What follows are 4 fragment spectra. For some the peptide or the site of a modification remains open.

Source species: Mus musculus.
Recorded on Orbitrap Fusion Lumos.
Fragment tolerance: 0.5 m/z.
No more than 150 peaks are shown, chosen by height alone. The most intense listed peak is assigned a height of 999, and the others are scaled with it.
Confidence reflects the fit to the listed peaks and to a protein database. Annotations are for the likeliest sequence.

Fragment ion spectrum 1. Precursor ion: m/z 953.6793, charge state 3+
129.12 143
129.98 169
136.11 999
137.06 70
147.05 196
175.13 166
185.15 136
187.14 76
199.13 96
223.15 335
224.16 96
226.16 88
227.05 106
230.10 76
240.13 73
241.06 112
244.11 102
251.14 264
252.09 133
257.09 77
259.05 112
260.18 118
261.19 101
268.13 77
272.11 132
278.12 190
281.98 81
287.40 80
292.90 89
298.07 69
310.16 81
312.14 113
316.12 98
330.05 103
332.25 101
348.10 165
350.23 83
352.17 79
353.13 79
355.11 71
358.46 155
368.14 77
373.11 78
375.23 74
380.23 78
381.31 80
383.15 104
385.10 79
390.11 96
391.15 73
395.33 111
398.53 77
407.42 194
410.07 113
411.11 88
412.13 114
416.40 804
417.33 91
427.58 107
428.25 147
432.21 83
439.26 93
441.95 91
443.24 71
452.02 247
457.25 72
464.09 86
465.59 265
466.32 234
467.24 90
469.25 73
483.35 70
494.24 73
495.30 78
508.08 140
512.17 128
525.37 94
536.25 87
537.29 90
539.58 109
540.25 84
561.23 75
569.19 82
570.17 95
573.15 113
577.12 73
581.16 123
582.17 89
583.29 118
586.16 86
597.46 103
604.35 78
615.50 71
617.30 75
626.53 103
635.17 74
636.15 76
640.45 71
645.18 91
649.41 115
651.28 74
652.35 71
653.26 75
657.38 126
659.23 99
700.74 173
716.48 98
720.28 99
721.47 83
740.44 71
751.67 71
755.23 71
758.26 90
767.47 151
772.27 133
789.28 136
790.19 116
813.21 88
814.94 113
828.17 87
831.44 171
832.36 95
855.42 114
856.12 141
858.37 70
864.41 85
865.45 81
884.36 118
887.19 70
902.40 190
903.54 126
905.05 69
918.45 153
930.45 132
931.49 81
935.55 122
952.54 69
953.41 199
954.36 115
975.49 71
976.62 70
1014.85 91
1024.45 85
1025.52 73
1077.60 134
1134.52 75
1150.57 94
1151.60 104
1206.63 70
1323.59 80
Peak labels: y1 +K at 147.05, y2 +M at 278.12, y4 +EE at 536.25, y5 +D at 651.28, b2 +HI at 251.14, b3 +V at 350.23, b6 +NHD at 716.48, b7 +D at 831.44, b7++ at 416.40, b8 +V at 930.45, b9 +F at 1077.60, b10 +E at 1206.63, y1-H2O at 129.12, y6-H3PO4 at 720.28, y7-H3PO4 at 887.19, b3-H2O at 332.25, b5-H2O at 583.29, b13-H3PO4++ at 767.47, a2 at 223.15, b7 isotope at 832.36, b8 isotope at 931.49
Putative peptide: HIVNHDDVFEES[Phospho]EELS[Phospho]S[Phospho]DEEMK as its M+1 isotope
Confidence: confident, 99%

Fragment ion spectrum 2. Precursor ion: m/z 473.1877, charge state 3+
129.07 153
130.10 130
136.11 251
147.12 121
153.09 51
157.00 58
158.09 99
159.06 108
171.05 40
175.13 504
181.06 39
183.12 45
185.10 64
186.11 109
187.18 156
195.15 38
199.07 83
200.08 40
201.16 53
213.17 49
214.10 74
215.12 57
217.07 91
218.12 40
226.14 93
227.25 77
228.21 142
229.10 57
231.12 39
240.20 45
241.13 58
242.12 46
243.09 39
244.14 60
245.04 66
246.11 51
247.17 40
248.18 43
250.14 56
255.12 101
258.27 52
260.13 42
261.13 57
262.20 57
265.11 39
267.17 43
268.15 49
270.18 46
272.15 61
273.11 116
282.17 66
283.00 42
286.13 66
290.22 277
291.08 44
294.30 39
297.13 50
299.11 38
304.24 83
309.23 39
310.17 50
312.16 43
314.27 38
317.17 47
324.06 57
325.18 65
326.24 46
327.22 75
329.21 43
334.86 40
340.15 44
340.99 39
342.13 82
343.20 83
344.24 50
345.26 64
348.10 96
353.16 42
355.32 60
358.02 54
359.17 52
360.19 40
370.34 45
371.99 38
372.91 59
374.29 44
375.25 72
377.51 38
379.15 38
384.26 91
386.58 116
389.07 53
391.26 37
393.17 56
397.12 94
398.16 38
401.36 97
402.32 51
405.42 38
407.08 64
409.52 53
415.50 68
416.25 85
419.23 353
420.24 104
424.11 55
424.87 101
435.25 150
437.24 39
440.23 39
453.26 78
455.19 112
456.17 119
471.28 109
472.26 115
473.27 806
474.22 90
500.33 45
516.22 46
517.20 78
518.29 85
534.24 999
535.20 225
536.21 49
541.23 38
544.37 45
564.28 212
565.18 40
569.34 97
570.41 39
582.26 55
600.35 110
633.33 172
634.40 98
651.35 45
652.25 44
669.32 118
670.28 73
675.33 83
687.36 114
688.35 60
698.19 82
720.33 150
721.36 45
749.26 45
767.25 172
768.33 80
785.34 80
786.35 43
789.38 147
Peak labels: y1 +R at 175.13, y2 +D at 290.22, y3 +E at 419.23, y4 +D at 534.24, y5 +V at 633.33, y6 +S at 720.33, b2 +KG at 186.11, b3 +S[Phospho] at 353.16, b4 +S at 440.23, b6 +EE at 698.19, b7 +S at 785.34, y2-NH3 at 273.11, b3-H3PO4 at 255.12, b4-H3PO4 at 342.13, b7-H3PO4 at 687.36, b7-H2O at 767.25, y1-NH3 or a2 at 158.09, y3 isotope at 420.24, y4 isotope at 535.20, b7-H3PO4 isotope at 688.35, y6 isotope at 721.36, b7-H2O isotope at 768.33
Putative peptide: KGS[Phospho]SEESVDEDR
Confidence: possible, 55%
Close rivals: KGSS[Phospho]EESVDEDR (possible, 45%)

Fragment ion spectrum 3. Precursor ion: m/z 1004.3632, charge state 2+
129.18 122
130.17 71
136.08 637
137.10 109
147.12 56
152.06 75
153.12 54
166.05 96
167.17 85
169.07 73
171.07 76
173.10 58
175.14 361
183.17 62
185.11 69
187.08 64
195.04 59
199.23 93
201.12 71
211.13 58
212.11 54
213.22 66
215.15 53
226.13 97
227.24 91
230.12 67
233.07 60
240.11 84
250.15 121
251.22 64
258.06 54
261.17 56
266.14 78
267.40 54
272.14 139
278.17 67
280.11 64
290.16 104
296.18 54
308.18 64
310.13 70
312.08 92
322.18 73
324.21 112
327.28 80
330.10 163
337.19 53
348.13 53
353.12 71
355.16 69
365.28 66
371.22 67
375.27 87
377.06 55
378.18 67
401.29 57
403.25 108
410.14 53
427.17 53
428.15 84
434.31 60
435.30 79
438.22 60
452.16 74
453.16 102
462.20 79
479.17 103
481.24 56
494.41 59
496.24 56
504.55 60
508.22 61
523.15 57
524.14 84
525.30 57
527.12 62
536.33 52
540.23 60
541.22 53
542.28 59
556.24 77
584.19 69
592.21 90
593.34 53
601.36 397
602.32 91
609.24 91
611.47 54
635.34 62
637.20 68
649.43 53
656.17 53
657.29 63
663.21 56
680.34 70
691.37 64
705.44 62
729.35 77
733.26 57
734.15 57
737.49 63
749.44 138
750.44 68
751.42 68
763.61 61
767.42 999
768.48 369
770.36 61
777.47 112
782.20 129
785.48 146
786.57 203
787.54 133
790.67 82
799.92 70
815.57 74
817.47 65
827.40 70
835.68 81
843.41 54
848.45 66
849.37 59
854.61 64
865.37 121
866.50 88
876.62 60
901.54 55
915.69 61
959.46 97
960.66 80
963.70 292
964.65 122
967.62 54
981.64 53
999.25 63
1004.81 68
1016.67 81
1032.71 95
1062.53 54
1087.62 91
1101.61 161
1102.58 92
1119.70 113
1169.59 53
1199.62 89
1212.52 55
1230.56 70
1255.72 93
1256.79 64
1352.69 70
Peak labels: y1 +R at 175.14, y2 +D at 290.16, y3 +L at 403.25, y5 +PT at 601.36, y7 +PS[Phospho] at 865.37, y2-H2O at 272.14, y7-H3PO4 at 767.42, y9-H3PO4 at 963.70, b2-H3PO4 at 171.07, y5 isotope at 602.32, y7-H3PO4 isotope at 768.48, y9-H3PO4 isotope at 964.65
Putative peptide: T[Phospho]SS[Phospho]KESS[Phospho]PVPS[Phospho]PTLDR
Confidence: unlikely, 20%
Close rivals: TS[Phospho]SKES[Phospho]S[Phospho]PVPS[Phospho]PTLDR (unlikely, 20%); TS[Phospho]S[Phospho]KESS[Phospho]PVPS[Phospho]PTLDR (unlikely, 15%); T[Phospho]SSKES[Phospho]S[Phospho]PVPS[Phospho]PTLDR (unlikely, 10%)

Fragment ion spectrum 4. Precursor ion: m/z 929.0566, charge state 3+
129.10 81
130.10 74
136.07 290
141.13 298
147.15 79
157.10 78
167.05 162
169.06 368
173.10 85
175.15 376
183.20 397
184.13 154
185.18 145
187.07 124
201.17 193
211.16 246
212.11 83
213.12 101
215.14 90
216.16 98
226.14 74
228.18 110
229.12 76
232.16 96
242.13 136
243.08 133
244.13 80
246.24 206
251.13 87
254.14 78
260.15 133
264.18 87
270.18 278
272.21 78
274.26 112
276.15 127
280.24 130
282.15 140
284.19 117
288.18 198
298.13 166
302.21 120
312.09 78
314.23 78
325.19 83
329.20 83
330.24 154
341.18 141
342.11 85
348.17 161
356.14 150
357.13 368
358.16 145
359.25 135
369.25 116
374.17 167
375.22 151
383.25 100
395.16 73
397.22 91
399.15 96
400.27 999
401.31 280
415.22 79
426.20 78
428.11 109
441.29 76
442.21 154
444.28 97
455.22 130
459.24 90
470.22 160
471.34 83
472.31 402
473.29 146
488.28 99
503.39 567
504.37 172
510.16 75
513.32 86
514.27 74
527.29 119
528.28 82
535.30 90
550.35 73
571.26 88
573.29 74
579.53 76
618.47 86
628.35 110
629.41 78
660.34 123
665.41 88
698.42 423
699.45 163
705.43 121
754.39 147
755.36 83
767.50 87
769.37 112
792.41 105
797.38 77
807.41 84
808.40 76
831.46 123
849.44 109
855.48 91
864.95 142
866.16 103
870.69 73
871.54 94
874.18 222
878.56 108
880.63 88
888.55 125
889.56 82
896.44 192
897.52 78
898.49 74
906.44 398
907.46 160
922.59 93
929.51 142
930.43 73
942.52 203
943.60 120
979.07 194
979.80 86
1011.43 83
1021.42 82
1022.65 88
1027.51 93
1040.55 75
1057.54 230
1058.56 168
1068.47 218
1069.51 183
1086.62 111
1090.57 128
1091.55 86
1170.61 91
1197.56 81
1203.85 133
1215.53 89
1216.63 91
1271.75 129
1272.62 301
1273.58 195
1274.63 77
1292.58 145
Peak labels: y1 +R at 175.15, y2 +T at 276.15, y5 +GAV at 503.39, y6 +D at 618.47, y7 +S at 705.43, y8 +S at 792.41, y9 +G at 849.44, y10 +G at 906.44, y11 +D at 1021.42, b2 +AP at 169.06, b3 +L at 282.15, b4 +S at 369.25, b13++ at 698.42, b23++ at 1170.61, y1-H2O at 157.10, y12-H3PO4 at 1090.57, b3-H2O at 264.18, a2 at 141.13, a3 at 254.14, y5 isotope at 504.37, y10 isotope at 907.46, y12-H3PO4 isotope at 1091.55
Putative peptide: APLSFTNPLHSDDSDS[Phospho]DGGSSDGAVTR
Confidence: likely, 75%
Close rivals: APLSFTNPLHSDDS[Phospho]DSDGGSSDGAVTR (unlikely, 15%); APLSFTNPLHS[Phospho]DDSDSDGGSSDGAVTR (unlikely, 5%)